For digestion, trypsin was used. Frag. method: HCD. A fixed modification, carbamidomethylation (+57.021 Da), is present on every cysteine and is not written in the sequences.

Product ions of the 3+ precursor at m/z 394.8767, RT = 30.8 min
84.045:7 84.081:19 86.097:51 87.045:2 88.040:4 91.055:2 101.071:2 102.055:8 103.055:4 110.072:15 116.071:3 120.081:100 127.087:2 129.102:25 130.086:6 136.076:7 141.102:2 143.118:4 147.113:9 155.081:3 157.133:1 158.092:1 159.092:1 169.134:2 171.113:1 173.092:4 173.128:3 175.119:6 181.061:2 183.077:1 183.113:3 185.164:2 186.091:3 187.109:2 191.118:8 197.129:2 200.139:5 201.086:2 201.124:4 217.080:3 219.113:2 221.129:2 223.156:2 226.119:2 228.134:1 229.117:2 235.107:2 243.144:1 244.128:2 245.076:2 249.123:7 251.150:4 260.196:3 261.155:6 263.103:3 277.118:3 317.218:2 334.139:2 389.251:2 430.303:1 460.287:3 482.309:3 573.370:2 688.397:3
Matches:
1) FEAFDLAKNK | 0.99
Share of listed intensity explained: 74% | Bond coverage: 7 of 9 | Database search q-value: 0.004 | Stretches of unproven order: F1-E2, A3-F4
Ions assigned: 147.113: y1 | 261.155: y2 | 389.251: y3 | 460.287: y4 | 573.370: y5 | 688.397: y6 | 277.118: b2 | 129.102: y1-H2O | 130.086: y1-NH3 | 243.144: y2-H2O | 244.128: y2-NH3 | 249.123: a2 | 173.092: int EA-CO | 183.077: int EA-H2O | 191.118: int AF-CO | 200.139: int AK | 201.086: int EA | 201.124: int DL-CO | 219.113: int AF | 229.117: int DL | 235.107: int FD-CO | 263.103: int FD | 334.139: int AFD | 84.045: E-H2O immonium | 84.081: K-NH3 immonium | 86.097: L/I immonium | 88.040: D immonium | 102.055: E immonium | 120.081: F immonium